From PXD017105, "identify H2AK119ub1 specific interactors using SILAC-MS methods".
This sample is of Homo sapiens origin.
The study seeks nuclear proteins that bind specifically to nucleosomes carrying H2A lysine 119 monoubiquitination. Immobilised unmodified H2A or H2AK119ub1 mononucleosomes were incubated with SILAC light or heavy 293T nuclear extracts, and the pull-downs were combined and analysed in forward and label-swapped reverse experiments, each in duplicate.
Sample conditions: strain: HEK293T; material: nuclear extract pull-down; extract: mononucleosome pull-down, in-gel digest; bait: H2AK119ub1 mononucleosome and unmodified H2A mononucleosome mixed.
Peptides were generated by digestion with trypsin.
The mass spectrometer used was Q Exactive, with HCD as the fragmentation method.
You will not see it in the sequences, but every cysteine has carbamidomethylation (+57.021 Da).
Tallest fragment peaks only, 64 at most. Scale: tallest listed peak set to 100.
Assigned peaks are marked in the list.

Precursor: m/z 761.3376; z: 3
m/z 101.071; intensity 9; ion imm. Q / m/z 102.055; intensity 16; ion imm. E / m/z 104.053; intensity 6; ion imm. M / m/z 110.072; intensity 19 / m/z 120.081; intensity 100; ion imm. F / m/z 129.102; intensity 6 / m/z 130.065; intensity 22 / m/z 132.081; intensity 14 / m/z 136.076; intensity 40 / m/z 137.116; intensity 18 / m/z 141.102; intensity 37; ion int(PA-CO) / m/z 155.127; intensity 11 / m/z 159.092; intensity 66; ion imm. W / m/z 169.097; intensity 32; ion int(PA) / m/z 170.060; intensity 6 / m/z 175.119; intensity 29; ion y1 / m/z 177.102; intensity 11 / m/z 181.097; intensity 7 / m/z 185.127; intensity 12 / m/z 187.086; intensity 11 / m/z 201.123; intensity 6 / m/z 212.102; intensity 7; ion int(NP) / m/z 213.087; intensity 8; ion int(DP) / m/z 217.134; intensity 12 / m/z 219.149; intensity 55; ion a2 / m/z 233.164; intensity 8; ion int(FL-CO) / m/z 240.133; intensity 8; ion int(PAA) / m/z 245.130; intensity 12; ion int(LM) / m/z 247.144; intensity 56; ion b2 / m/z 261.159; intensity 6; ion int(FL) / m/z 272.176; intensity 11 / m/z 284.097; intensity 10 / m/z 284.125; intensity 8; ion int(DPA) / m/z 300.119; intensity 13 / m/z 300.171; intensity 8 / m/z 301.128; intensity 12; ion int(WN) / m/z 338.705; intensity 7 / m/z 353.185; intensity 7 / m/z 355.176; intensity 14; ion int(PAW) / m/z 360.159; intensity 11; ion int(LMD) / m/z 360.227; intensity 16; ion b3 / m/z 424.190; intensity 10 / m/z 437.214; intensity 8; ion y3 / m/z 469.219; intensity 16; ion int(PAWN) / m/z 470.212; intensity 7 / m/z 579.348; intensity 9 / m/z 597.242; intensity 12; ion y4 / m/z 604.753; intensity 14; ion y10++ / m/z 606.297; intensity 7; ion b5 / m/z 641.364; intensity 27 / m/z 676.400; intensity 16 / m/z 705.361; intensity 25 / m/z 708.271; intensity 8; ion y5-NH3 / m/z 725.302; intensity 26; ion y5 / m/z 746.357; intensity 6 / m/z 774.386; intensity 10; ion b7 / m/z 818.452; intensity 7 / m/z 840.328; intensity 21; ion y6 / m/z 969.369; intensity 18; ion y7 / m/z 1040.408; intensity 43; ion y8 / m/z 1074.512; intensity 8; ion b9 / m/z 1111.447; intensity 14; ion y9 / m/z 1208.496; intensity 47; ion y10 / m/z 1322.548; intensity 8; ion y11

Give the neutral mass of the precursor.
The value is 2280.991 Da, the product of (m/z − 1.00728) and 3.

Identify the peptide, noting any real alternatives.
VFLMDPAWNPAAEDQCFDR
Confidence: high